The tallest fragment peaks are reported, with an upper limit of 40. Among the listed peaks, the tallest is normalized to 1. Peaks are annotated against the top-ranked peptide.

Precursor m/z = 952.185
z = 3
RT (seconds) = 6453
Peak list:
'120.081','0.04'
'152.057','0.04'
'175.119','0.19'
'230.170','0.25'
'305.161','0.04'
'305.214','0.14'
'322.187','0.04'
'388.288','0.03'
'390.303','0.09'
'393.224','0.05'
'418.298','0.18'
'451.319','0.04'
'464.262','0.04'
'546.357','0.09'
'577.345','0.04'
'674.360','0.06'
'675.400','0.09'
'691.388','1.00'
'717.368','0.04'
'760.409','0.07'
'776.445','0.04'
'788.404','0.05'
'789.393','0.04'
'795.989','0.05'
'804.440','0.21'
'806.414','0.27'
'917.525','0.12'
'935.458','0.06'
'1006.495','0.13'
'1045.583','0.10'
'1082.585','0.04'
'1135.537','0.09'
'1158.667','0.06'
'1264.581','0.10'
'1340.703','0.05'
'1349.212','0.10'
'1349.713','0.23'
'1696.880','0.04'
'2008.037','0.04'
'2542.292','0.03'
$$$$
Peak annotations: y1 +R (175.119); y2 +F (322.187); y3 +A (393.224); y4 +A (464.262); y5 +L (577.345); y6 +N (691.388); y7 +N[Deamidated] (806.414); y8 +E (935.458); y9 +A (1006.495); y10 +E (1135.537); y11 +E (1264.581); y12 +K[TMTpro] (1696.880); b1 +[TMTpro]-L (418.298); b2 +Q (546.357); b3 +E (675.400); b4 +E (804.440); b5 +I (917.525); b6 +Q (1045.583); b7 +L (1158.667); b8(2+) +K[TMTpro] (795.989); b13(2+) (1082.585); y2-17 (305.161); y6-17 (674.360); y7-17 (789.393); a1 (390.303); a4 (776.445); imm. F (120.081); tag ion (305.214)
Suggested sequence: [TMTpro]-LQEEIQLK[TMTpro]EEAEN[Deamidated]NLAAFR
Estimated probability: 99%
Molecular formula: C113[13C]14H206N28[15N]4O41; Calculated monoisotopic mass: 2853.5369 Da; Intensity explained: 78%; Cleavages seen: 18 of 18; Species: Homo sapiens; Order not shown by the fragments: none

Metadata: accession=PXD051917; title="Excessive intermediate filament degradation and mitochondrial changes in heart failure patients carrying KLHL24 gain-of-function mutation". Taxonomy: Homo sapiens. The proteins underwent trypsin digestion. Instrument: Orbitrap Exploris 480; fragmentation: HCD.